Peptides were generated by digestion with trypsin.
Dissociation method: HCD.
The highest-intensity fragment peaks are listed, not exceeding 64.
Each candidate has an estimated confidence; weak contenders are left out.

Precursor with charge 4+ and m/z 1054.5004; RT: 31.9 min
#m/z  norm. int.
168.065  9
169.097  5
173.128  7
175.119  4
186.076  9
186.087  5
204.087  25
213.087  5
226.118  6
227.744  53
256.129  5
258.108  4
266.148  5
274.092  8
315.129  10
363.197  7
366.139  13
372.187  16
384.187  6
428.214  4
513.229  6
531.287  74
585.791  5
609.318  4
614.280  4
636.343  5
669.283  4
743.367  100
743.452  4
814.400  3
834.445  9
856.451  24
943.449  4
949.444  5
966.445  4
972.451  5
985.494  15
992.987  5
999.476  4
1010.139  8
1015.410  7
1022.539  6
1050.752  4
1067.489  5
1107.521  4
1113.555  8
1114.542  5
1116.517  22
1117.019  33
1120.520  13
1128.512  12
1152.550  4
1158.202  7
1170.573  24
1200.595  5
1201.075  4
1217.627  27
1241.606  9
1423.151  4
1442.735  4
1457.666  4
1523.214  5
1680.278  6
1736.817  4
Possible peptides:
  TVAQVHPTPGTQPQGQEESC(+57.02)VPASQETSLGQEIPDPASTR, probability 90%
Elemental formula: C175H280N52O67S
Explained intensity: 68%
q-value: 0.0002
Measured neutral mass: 4213.972 Da
Order taken from the database: T1-H6, P7-T8, P9-Q12, P13-Q14, G15-E18, S19-V21, P22-T27, S28-L29, P34-D35, P36-A37, S38-T39
Peak labels: [(169.097, "internal-PA"), (173.128, "a2"), (175.119, "y1"), (186.087, "internal-QG"), (213.087, "internal-PD"), (226.118, "internal-QP"), (256.129, "internal-TPG"), (258.108, "internal-QE"), (266.148, "y5 2+"), (315.129, "internal-GQE"), (363.197, "y3"), (372.187, "y7 2+"), (384.187, "internal-PGTQ"), (428.214, "internal-LGQE"), (513.229, "internal-PASQE"), (531.287, "y5"), (585.791, "y11 2+"), (609.318, "b12 2+"), (614.280, "internal-PASQET"), (636.343, "b6"), (669.283, "internal-PQGQEE"), (743.367, "y7"), (834.445, "b8"), (856.451, "y8"), (943.449, "b18 2+"), (985.494, "y9"), (1107.521, "b21-H2O 2+"), (1113.555, "y10"), (1116.517, "b21 2+"), (1117.019, "b21 2+ iso1"), (1170.573, "y11"), (1200.595, "b12-NH3"), (1217.627, "b12"), (1423.151, "b27 2+"), (1442.735, "b14"), (1457.666, "b28-H2O 2+"), (1523.214, "b29 2+"), (1680.278, "b32 2+"), (1736.817, "b33 2+")]